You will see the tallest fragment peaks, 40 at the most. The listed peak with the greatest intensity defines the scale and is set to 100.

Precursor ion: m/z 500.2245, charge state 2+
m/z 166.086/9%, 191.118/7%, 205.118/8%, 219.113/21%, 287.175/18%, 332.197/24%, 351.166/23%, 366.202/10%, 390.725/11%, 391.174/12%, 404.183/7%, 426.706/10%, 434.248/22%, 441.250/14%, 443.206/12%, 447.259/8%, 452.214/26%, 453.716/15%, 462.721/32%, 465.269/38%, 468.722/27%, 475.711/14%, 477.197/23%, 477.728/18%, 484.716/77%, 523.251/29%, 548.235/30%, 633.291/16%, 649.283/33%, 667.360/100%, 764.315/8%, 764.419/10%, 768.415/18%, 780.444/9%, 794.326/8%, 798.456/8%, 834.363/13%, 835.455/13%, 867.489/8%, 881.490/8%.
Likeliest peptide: DFDVATGQF 0.99
Modifications: none
Molecular formula: C45H62N10O16
Precursor error: -0.1 ppm
Explained intensity: 23%
Bond coverage: 4 of 8
Residues the ladder does not order: D1-V4, G7-Q8
Assignments: 166.086 y1; 351.166 y3; 452.214 y4; 523.251 y5; 477.197 b4; 548.235 b5; 649.283 b6; 834.363 b8

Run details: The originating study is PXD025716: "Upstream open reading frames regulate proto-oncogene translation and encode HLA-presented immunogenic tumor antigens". Species of origin: Homo sapiens. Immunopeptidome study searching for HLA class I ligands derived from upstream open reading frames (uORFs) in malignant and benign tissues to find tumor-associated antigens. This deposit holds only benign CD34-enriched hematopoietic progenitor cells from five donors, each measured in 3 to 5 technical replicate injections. Experimental condition: material: CD34-enriched hematopoietic progenitor cells from mobilized blood; clinical group: benign (no hematological malignancy); extract: HLA class I peptides (W6/32 immunoaffinity); method: nano-LC-MS/MS, Orbitrap Fusion Lumos, CID, positive. Protease digestion: not performed. Fragmentation mode: CID.